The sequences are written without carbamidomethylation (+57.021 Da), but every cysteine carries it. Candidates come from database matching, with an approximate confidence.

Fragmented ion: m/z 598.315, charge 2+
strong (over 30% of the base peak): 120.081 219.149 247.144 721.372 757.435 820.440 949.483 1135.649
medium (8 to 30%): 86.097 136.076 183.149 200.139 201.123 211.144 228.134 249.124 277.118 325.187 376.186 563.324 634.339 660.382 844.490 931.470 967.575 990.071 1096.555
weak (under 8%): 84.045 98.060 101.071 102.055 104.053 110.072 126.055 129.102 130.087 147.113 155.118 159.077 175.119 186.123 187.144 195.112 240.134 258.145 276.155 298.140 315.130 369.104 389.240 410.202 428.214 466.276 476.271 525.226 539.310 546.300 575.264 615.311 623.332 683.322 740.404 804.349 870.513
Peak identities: {"84.045": "imm. E-18", "86.097": "imm. L/I", "102.055": "imm. E", "120.081": "imm. F", "129.102": "y1-18", "130.087": "y1-17", "147.113": "y1", "159.077": "int. SA", "201.123": "int. SL", "219.149": "a2", "247.144": "b2", "249.124": "int. FE-28", "258.145": "y2-18", "276.155": "y2", "277.118": "int. FE", "376.186": "b3", "389.240": "y3", "476.271": "y4", "615.311": "b6-18", "634.339": "y6", "721.372": "y7", "820.440": "y8", "931.470": "y9-18", "949.483": "y9", "1096.555": "y10"}
What it could be:
* VFEVSASSLEK | 0.99
Molecular formula: C53H86N12O19; Calculated mass: 1194.6132 Da; Bond coverage: 9 of 10; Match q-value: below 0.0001
Probable second peptide in the scan: NLPLPPPPPPR (2+, m/z 597.85): y1 175.119, b2 228.134, b3 325.187, y4 466.276, y6 660.382, y7 757.435, y8 870.513, y9 967.575

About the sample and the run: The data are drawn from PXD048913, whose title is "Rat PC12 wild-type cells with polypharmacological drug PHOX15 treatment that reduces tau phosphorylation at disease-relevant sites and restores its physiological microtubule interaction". Species: Rattus norvegicus. Protease for the digest: trypsin. The mass spectrometer used for acquisition was Q Exactive.